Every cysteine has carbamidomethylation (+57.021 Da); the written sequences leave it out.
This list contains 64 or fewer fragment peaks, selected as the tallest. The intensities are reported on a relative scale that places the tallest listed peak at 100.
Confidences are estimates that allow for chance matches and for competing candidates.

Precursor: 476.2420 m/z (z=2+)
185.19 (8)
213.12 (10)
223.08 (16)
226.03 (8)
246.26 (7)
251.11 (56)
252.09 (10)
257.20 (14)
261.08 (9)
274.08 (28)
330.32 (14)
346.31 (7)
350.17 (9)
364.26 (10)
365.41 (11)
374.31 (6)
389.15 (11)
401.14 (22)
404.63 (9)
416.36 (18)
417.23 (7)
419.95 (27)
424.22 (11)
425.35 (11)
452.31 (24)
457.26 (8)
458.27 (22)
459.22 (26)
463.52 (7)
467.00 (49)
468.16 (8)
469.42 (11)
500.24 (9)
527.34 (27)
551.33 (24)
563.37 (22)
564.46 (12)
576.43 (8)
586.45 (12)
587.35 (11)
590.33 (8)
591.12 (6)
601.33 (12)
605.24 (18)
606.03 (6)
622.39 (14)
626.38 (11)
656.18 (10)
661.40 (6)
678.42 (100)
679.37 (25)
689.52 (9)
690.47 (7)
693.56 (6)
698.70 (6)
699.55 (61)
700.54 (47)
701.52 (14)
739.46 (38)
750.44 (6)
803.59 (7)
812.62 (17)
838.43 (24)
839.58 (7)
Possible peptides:
1) [Acetyl]-IGRAGT[Phospho]VR (low, 40%)
2) other (low, 60%)
Identified fragments:
a_2: 185.19
b_2: 213.12
y_2: 274.08
p-18^2+: 467.00
b_6-17: 661.40
b_6: 678.42
b_6 13C: 679.37
y_6: 739.46

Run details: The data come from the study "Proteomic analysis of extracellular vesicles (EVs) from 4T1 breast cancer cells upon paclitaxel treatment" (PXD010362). The sample originates from Mus musculus. Recorded for this sample: strain: 4T1; material: extracellular vesicles; treatment: vehicle (cremophor); time: 72 h; medium: EV-depleted medium with 5% FBS. Recorded on LTQ Orbitrap Elite. Expect fragment mass errors of up to 0.5 m/z.